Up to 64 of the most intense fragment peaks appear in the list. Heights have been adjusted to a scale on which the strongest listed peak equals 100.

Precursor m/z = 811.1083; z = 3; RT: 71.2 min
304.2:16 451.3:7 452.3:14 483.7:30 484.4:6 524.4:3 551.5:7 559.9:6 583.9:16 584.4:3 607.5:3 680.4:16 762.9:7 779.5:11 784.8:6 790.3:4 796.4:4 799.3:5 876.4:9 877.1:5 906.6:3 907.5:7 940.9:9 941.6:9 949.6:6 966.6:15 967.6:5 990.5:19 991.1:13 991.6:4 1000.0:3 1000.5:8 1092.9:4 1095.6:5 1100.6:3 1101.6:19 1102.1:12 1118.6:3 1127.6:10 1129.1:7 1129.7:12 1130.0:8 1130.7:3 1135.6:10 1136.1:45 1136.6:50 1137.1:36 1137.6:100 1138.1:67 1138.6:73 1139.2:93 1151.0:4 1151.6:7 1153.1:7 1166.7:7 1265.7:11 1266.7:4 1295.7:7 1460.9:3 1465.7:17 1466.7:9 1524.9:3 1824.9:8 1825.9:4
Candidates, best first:
1. [TMTpro]-FVEVQGTAEAEPFDRK[TMTpro] (near certain)
Mods: a TMTpro tag on the N-terminus and a TMTpro tag on K16
Chemical formula: C97[13C]14H173N23[15N]4O33
Theoretical neutral mass: 2430.3040 Da
Mass error: -0.4 ppm
Explained intensity: 36%
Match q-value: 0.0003
Taxon: Streptomyces formicae
Precursor neutral mass: 2430.303 Da
Order not shown by the fragments: G6-A8, P12-D14
What each peak is:
304.2 16 y2++
451.3 7 y1
452.3 14 b1
483.7 30 y5++
484.4 6 none
524.4 3 none
551.5 7 b2
559.9 6 b8-H2O++
583.9 16 y7++
584.4 3 none
607.5 3 y2
680.4 16 b3
762.9 7 y11++
779.5 11 b4
784.8 6 none
790.3 4 none
796.4 4 none
799.3 5 none
876.4 9 y13++
877.1 5 none
906.6 3 none
907.5 7 b5
940.9 9 y14++
941.6 9 none
949.6 6 y5-NH3
966.6 15 y5
967.6 5 y5 isotope
990.5 19 y15++
991.1 13 none
991.6 4 none
1000.0 3 none
1000.5 8 none
1092.9 4 none
1095.6 5 y6
1100.6 3 none
1101.6 19 none
1102.1 12 none
1118.6 3 b8-H2O
1127.6 10 none
1129.1 7 none
1129.7 12 none
1130.0 8 none
1130.7 3 none
1135.6 10 none
1136.1 45 none
1136.6 50 b8
1137.1 36 none
1137.6 100 none
1138.1 67 none
1138.6 73 none
1139.2 93 none
1151.0 4 none
1151.6 7 none
1153.1 7 none
1166.7 7 y7
1265.7 11 b9
1266.7 4 b9 isotope
1295.7 7 y8
1460.9 3 none
1465.7 17 b11
1466.7 9 b11 isotope
1524.9 3 y11
1824.9 8 b14
1825.9 4 b14 isotope

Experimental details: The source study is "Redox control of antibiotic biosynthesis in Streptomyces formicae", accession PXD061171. The biological source of the sample is Streptomyces formicae. The sample: material: whole-cell biomass; medium: SFM agar; time: 5 days growth. Protease for the digest: trypsin. Acquisition: CID on Orbitrap Eclipse. Fragments were measured at unit resolution, so match them within 0.5 m/z.